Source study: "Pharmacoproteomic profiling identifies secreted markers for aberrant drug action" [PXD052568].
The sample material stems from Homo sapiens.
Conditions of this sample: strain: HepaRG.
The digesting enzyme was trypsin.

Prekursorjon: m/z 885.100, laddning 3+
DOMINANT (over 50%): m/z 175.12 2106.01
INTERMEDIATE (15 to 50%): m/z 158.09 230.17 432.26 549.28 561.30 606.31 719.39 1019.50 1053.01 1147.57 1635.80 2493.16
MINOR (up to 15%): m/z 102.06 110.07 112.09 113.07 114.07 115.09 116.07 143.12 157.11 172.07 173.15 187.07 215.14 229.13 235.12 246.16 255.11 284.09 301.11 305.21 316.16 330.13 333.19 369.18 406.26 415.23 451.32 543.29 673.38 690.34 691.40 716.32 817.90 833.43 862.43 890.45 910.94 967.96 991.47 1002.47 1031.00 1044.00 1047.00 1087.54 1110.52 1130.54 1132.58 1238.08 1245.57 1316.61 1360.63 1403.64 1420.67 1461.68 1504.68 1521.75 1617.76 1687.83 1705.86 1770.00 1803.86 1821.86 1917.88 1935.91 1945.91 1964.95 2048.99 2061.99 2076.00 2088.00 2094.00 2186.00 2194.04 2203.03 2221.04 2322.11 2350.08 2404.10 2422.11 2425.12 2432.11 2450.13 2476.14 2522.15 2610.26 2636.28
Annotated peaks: {"175.12": "y1 +R", "246.16": "y2 +A", "333.19": "y3 +S", "432.26": "y4 +V", "561.30": "y5 +E", "690.34": "y6 +E", "862.43": "y8 +TA", "991.47": "y9 +E", "1147.57": "y10 +R", "1420.67": "y13 +SAD", "817.90": "y15(2+) +LT", "910.94": "y17(2+) +GE", "967.96": "y18(2+) +N", "1053.01": "y20(2+) +GI", "1110.52": "y21(2+) +N[+0.9840]", "549.28": "b2 +[+304.2071]-EN[+0.9840]", "606.31": "b3 +G", "719.39": "b4 +I", "833.43": "b5 +N", "890.45": "b6 +G", "1019.50": "b7 +E", "1132.58": "b8 +L", "1047.00": "b17(2+)", "157.11": "y1-H2O", "158.09": "y1-NH3", "229.13": "y2-NH3", "316.16": "y3-NH3", "415.23": "y4-NH3", "543.29": "y5-H2O", "1130.54": "y10-NH3", "1245.57": "y11-NH3", "1316.61": "y12-NH3", "1403.64": "y13-NH3", "1504.68": "y14-NH3", "1617.76": "y15-NH3", "1917.88": "y18-NH3", "2088.00": "y20-NH3", "1044.00": "y20-H2O(2+)", "1002.47": "b7-NH3", "406.26": "a1", "691.40": "a4", "172.07": "internal NG", "187.07": "internal GE", "215.14": "internal LT", "301.11": "internal NGE", "330.13": "internal AEE", "102.06": "imm E", "112.09": "imm R-NH3", "305.21": "tag ion"}
Top hit: [+304.2071]-EN[+0.9840]GINGELTSADRETAEEVSAR - 99%
Molecular formula: C101[13C]7H178N30[15N]2O45
Intensity explained: 60%
Cleavages seen: 18 of 21
Protein: Microtubule-associated protein 2 (MAP2, P11137)
Residues: 72-93
Species: Homo sapiens